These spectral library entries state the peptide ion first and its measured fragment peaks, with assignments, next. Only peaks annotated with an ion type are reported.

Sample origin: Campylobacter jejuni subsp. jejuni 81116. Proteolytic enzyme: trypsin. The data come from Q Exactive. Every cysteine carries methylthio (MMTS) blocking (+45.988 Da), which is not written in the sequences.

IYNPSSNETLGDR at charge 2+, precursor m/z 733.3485
> 112.088[3] "imm R-NH3"
> 136.076[100] "imm Y"
> 175.119[25] "y1"
> 212.105[7] "internal-NP"
> 231.097[3] "internal-ET"
> 249.160[95] "a2"
> 277.152[34] "b2"
> 347.167[14] "y3"
> 391.197[5] "b3"
> 460.251[9] "y4"
> 538.254[22] "y10++"
> 561.298[12] "y5"
> 690.338[8] "y6"
> 804.380[9] "y7"
> 891.414[22] "y8"
> 978.456[25] "y9"
> 1057.482[10] "y10-H2O"
> 1075.502[92] "y10"
> 1189.543[29] "y11"
Probability correct: 99%

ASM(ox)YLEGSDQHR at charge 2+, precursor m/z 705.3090
> 102.055[4] "imm E"
> 110.072[34] "imm H"
> 159.077[6] "b2"
> 175.116[35] "y1"
> 277.155[5] "internal-YL"
> 283.113[16] "internal-M(ox)Y-CO"
> 288.099[23] "b3-H2O"
> 295.150[4] "y2-NH3"
> 306.110[29] "b3"
> 311.106[9] "internal-M(ox)Y"
> 312.178[10] "y2"
> 380.126[3] "internal-SM(ox)Y-H2O"
> 398.135[7] "internal-SM(ox)Y"
> 440.233[40] "y3"
> 451.163[4] "b4-H2O"
> 469.176[10] "b4"
> 555.266[9] "y4"
> 594.278[3] "y10-CH4SO++"
> 626.268[4] "y10++"
> 642.297[10] "y5"
> 673.314[10] "prec-CH4SO++"
> 699.317[84] "y6"
> 810.343[19] "y7-H2O"
> 828.359[100] "y7"
> 924.417[6] "y8-NH3"
> 941.444[64] "y8"
> 1087.482[6] "y9-NH3"
> 1104.507[50] "y9"
Probability correct: 99%

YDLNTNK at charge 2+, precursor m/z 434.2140
> 136.076[100] "imm Y"
> 251.106[12] "a2"
> 261.155[9] "y2"
> 279.098[8] "b2"
> 362.202[9] "y3"
> 459.221[4] "y4-NH3"
> 476.246[8] "y4"
> 589.331[11] "y5"
> 687.332[3] "y6-NH3"
> 704.357[15] "y6"
Probability correct: 99%